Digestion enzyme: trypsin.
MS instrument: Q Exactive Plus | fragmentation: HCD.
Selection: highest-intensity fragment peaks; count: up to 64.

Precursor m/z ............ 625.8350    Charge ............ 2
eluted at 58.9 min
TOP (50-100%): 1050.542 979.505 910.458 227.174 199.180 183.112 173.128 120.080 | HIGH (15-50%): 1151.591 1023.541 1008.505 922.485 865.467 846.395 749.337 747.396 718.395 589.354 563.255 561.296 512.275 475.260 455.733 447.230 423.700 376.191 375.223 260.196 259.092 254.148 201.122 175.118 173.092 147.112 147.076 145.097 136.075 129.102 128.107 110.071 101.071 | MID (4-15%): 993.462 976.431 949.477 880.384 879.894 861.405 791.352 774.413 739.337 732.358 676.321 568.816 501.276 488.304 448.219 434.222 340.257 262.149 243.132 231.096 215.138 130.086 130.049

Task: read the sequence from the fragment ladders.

Precursor m/z = 625.8350, charge = 2+, neutral mass = 1249.655 Da.

y ladder, starting at 19.018 for water plus a proton, read from the C-terminus:
y1 147.112: +128.094 = K
y2 260.196: +113.084 = L/I
y3 375.223: +115.027 = D
y4 488.304: +113.081 = L/I
y5 589.354: +101.050 = T
y6 718.395: +129.041 = E
y7 865.467: +147.072 = F
y8 922.485: +57.018 = G
y9 979.505: +57.020 = G
y10 1050.542: +71.037 = A
y11 1151.591: +101.049 = T
What is left from the last y ion to MH+: 99.07 = V

Record: peptide VTAGGFETLDLK, matched; mass 1249.655 Da, calculated. The ladders do not distinguish L from I.

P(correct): 99%
What each peak is:
| m/z | ion |
|---|---|
| 147.11 | y(1) |
| 260.20 | y(2) |
| 375.22 | y(3) |
| 488.30 | y(4) |
| 589.35 | y(5) |
| 718.40 | y(6) |
| 865.47 | y(7) |
| 922.49 | y(8) |
| 979.51 | y(9) |
| 1050.54 | y(10) |
| 1151.59 | y(11) |
| 201.12 | b(2) |
| 129.10 | y(1)-H2O |
| 130.09 | y(1)-NH3 |
| 183.11 | b(2)-H2O |
| 254.15 | b(3)-H2O |
| 173.13 | a(2) |
| 120.08 | imm F |